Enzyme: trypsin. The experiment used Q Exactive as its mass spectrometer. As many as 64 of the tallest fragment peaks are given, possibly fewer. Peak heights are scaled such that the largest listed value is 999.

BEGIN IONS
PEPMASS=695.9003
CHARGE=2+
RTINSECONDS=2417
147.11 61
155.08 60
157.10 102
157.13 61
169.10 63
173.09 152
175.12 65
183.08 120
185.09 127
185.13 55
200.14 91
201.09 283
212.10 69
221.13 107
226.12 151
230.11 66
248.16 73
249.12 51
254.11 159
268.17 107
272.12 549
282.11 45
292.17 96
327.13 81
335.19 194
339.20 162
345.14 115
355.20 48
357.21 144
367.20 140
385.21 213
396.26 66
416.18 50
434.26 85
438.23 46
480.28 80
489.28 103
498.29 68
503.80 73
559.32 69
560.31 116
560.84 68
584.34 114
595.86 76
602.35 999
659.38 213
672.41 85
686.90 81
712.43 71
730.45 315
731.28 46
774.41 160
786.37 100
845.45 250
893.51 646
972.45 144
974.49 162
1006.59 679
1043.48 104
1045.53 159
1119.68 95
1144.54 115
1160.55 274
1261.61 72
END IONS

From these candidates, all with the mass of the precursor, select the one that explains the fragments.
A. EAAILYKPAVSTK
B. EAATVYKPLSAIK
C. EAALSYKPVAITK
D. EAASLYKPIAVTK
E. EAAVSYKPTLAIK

It is A, EAAILYKPAVSTK.

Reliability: 0.99
Ion assignments: y1 at 147.11; y2 at 248.16; y3 at 335.19; y4 at 434.26; y6 at 602.35; y7 at 730.45; y8 at 893.51; y9 at 1006.59; y9++ at 503.80; y10 at 1119.68; y11++ at 595.86; b2 at 201.09; b3 at 272.12; b4 at 385.21; b5 at 498.29; y6-H2O at 584.34; y7-H2O at 712.43; y7-NH3++ at 357.21; b2-H2O at 183.08; b3-H2O at 254.11; b4-H2O at 367.20; b5-H2O at 480.28; a2 at 173.09; precursor-H2O++ at 686.90; int AI-CO at 157.13; int PA at 169.10; int AI at 185.13; int PAV at 268.17; int YK at 292.17; int PAVS at 355.20; int KPAV at 396.26